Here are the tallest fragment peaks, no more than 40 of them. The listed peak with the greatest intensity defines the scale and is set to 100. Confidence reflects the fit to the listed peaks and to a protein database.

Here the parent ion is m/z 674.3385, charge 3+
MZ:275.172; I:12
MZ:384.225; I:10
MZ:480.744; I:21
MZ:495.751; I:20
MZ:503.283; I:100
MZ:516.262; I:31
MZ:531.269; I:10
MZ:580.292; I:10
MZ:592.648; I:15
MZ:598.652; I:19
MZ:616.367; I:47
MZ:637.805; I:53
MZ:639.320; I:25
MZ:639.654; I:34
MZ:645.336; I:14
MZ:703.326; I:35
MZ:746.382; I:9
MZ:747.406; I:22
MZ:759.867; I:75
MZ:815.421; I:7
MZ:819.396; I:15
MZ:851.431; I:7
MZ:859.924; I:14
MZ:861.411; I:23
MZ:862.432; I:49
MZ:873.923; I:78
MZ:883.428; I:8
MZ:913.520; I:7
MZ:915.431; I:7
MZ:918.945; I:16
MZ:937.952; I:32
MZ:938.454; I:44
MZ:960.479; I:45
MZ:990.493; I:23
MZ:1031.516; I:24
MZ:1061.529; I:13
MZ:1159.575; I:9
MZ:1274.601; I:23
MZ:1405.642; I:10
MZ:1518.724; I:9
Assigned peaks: 275.172 is y2, 384.225 is b4, 495.751 is y8++, 503.283 is y4, 531.269 is y9++, 616.367 is y5, 645.336 is b7, 746.382 is b8, 747.406 is y6, 819.396 is y15++, 861.411 is b9, 862.432 is y7, 883.428 is y16++, 918.945 is y17++, 960.479 is b10, 990.493 is y8, 1031.516 is b11, 1061.529 is y9, 1159.575 is b12, 1274.601 is b13, 1405.642 is b14, 1518.724 is b15
Candidate: ALAQGGFTDVAQDMLN[Deamidated]IQK (high, 95%)
Modified residues: deamidation on N16
Molecular formula: C87H141N23O30S
Calculated monoisotopic mass: 2019.9935 Da
Bonds covered: 13 of 18
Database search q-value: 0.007
Measured neutral mass: 2019.994 Da

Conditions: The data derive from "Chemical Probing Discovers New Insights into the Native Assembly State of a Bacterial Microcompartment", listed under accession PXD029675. The sample material stems from Salmonella enterica subsp. enterica serovar Typhimurium str. LT2. The sample: strain: LT2; treatment: DSSO cross-linker. For digestion, trypsin was used. The peptide ions were fragmented by CID; the mass spectrometer was Orbitrap Fusion Lumos.